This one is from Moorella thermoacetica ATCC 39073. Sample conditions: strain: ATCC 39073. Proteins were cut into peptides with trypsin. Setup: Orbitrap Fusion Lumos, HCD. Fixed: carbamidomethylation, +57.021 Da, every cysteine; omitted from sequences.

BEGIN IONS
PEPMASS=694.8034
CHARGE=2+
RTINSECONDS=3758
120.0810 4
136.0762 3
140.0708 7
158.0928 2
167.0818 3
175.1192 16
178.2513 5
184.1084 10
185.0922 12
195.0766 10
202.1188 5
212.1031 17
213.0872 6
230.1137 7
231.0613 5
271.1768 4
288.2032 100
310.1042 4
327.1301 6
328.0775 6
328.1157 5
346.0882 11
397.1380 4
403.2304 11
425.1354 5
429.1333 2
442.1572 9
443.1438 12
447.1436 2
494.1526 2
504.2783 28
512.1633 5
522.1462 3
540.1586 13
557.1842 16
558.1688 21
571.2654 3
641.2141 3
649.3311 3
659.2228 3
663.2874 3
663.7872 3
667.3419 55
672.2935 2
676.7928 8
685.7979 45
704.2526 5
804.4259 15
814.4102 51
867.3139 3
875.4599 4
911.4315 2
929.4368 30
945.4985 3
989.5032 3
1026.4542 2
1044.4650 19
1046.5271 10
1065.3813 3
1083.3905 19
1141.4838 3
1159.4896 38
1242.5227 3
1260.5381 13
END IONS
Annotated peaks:
* 120.0810 = imm(F)
* 136.0762 = imm(Y)
* 158.0928 = y1-NH3
* 175.1192 = y1
* 202.1188 = a2
* 212.1031 = b2-H2O
* 213.0872 = b2-NH3
* 230.1137 = b2
* 231.0613 = internal-DD
* 271.1768 = y2-NH3
* 288.2032 = y2
* 327.1301 = b3-H2O
* 328.1157 = b3-NH3
* 346.0882 = internal-DDD
* 403.2304 = y3
* 442.1572 = b4-H2O
* 443.1438 = b4-NH3
* 504.2783 = y4
* 557.1842 = b5-H2O
* 558.1688 = b5-NH3
* 649.3311 = y5-H2O
* 667.3419 = y5
* 685.7979 = precursor-H2O²⁺
* 704.2526 = b6-H2O
* 814.4102 = y6
* 867.3139 = b7-H2O
* 911.4315 = y7-H2O
* 929.4368 = y7
* 1026.4542 = y8-H2O
* 1044.4650 = y8
* 1083.3905 = b9-H2O
* 1141.4838 = y9-H2O
* 1159.4896 = y9
* 1242.5227 = y10-H2O
* 1260.5381 = y10
Candidate: QTDDDFYTDLR
Certainty: high
Chemical formula: C59H85N15O24; Calculated monoisotopic mass: 1387.5892 Da; Mass error: +2.2 ppm; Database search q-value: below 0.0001